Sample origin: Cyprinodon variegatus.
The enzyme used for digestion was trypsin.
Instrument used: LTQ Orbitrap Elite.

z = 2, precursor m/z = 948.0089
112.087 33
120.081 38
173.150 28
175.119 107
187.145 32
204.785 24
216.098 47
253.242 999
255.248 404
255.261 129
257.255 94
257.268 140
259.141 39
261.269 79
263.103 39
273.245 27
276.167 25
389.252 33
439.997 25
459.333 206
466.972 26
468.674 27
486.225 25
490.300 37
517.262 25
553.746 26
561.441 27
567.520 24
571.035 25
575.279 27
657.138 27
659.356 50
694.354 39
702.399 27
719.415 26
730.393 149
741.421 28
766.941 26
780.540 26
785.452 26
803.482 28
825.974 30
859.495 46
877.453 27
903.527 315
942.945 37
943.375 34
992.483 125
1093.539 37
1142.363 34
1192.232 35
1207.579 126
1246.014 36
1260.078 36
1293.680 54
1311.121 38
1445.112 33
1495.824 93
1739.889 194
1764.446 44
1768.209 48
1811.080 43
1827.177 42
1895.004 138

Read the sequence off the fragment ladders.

Precursor at m/z 948.0089 and 2+, hence neutral mass 1894.003 Da.

The y-ion series, read from the C-terminus, with a start of 19.018 (water plus a proton):
y1 175.119: +156.101 = R
y2 276.167: +101.048 = T
y3 389.252: +113.085 = L/I
y4 490.300: +101.048 = T
y? 903.527: +413.227 = a gap of unknown composition
y? 1293.680: +390.153 = a gap of unknown composition
Whole peptide (MH+) minus the last y ion: 601.33 = a gap of unknown composition

From the N-terminus, the b series, with one proton (1.007) as its origin:
b? 659.356: +658.349 = a gap of unknown composition
b? 730.393: +71.037 = A
b? 877.453: +147.060 = F
b? 992.483: +115.030 = D
b? 1093.539: +101.056 = T
b? 1207.579: +114.040 = N

Between the cleavages of b 659.356 and y 1293.680, by the precursor mass: 57.02 = G
Between the cleavages of b 1207.579 and y 490.300, by the precursor mass: 198.14 = tentatively V + V

These singly charged ions give only part of the sequence: <601.33>GAFDTN<198.14>TLTR. I and L are not distinguished.

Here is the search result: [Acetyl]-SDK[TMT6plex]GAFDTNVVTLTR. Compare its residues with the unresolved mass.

Gap 601.33 -> [Acetyl]-SDK[TMT6plex] (601.327)
Gap 198.14 -> VV (198.137)
Total: 1894.000 Da calculated, 1894.003 Da from the precursor.

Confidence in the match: almost certain, 99%
Fragment matches: [(903.53, "y8"), (730.39, "b5"), (1895.00, "prec"), (1207.58, "b9"), (992.48, "b7"), (175.12, "y1"), (1293.68, "y12"), (659.36, "b4"), (259.14, "y2-17"), (694.35, "b11-18^2"), (120.08, "imm. F"), (1093.54, "b8"), (490.30, "y4"), (389.25, "y3"), (112.09, "imm. R-17"), (825.97, "y13^2"), (702.40, "a5"), (877.45, "b6"), (785.45, "y7-17"), (276.17, "y2")]